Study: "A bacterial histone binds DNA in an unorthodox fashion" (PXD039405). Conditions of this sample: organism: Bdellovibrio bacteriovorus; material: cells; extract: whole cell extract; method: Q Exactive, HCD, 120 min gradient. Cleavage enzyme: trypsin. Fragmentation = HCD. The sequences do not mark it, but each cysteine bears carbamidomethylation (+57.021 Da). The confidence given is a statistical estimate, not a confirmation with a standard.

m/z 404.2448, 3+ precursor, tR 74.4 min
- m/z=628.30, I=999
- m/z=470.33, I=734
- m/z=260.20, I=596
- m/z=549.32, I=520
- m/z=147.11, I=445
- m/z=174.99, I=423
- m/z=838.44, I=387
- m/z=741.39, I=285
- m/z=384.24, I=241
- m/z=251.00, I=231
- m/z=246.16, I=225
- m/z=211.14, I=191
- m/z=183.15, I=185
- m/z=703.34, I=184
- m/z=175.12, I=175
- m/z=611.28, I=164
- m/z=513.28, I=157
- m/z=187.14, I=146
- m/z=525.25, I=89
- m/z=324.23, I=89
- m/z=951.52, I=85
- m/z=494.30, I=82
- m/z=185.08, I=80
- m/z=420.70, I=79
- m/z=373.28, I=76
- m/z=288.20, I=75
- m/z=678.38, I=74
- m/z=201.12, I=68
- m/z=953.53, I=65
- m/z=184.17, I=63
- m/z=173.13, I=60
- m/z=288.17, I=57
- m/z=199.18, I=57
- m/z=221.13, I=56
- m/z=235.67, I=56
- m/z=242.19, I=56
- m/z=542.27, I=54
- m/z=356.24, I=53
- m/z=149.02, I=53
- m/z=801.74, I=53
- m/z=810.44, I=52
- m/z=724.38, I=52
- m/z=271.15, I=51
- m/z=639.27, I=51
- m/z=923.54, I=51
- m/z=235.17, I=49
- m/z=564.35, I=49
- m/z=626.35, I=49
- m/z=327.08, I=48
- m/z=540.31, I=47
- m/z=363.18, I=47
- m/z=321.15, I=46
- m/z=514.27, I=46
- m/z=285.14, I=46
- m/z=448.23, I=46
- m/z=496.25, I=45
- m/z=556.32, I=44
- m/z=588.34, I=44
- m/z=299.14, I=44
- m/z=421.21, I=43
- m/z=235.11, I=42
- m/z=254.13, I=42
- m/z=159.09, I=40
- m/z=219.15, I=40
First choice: LNRIEDPLLK
Reliability: 98%
Next best: none
PTMs: none; Calculated mass: 1209.7081 Da; Matched intensity: 51%; Backbone bonds with an ion: 7 of 9; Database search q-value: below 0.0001; Order not shown by the fragments: N2-R3, I4-E5
Identified fragments:
- m/z=628.30, I=999 [n/a]
- m/z=470.33, I=734 [y4]
- m/z=260.20, I=596 [y2]
- m/z=549.32, I=520 [y9^2]
- m/z=147.11, I=445 [y1]
- m/z=174.99, I=423 [n/a]
- m/z=838.44, I=387 [b7]
- m/z=741.39, I=285 [b6]
- m/z=384.24, I=241 [b3]
- m/z=251.00, I=231 [n/a]
- m/z=246.16, I=225 [n/a]
- m/z=211.14, I=191 [int PL]
- m/z=183.15, I=185 [int PL-CO]
- m/z=703.34, I=184 [n/a]
- m/z=175.12, I=175 [n/a]
- m/z=611.28, I=164 [n/a]
- m/z=513.28, I=157 [int NRIE]
- m/z=187.14, I=146 [y3^2]
- m/z=525.25, I=89 [n/a]
- m/z=324.23, I=89 [int PLL]
- m/z=951.52, I=85 [b8]
- m/z=494.30, I=82 [n/a]
- m/z=185.08, I=80 [n/a]
- m/z=420.70, I=79 [n/a]
- m/z=373.28, I=76 [y3]
- m/z=288.20, I=75 [n/a]
- m/z=678.38, I=74 [n/a]
- m/z=201.12, I=68 [n/a]
- m/z=953.53, I=65 [n/a]
- m/z=184.17, I=63 [n/a]
- m/z=173.13, I=60 [n/a]
- m/z=288.17, I=57 [n/a]
- m/z=199.18, I=57 [n/a]
- m/z=221.13, I=56 [n/a]
- m/z=235.67, I=56 [y4^2]
- m/z=242.19, I=56 [y2-H2O]
- m/z=542.27, I=54 [n/a]
- m/z=356.24, I=53 [a3]
- m/z=149.02, I=53 [n/a]
- m/z=801.74, I=53 [n/a]
- m/z=810.44, I=52 [a7]
- m/z=724.38, I=52 [n/a]
- m/z=271.15, I=51 [int NR]
- m/z=639.27, I=51 [n/a]
- m/z=923.54, I=51 [n/a]
- m/z=235.17, I=49 [n/a]
- m/z=564.35, I=49 [n/a]
- m/z=626.35, I=49 [b5]
- m/z=327.08, I=48 [n/a]
- m/z=540.31, I=47 [y9-H2O^2]
- m/z=363.18, I=47 [n/a]
- m/z=321.15, I=46 [n/a]
- m/z=514.27, I=46 [n/a]
- m/z=285.14, I=46 [n/a]
- m/z=448.23, I=46 [n/a]
- m/z=496.25, I=45 [n/a]
- m/z=556.32, I=44 [n/a]
- m/z=588.34, I=44 [n/a]
- m/z=299.14, I=44 [n/a]
- m/z=421.21, I=43 [n/a]
- m/z=235.11, I=42 [n/a]
- m/z=254.13, I=42 [n/a]
- m/z=159.09, I=40 [n/a]
- m/z=219.15, I=40 [n/a]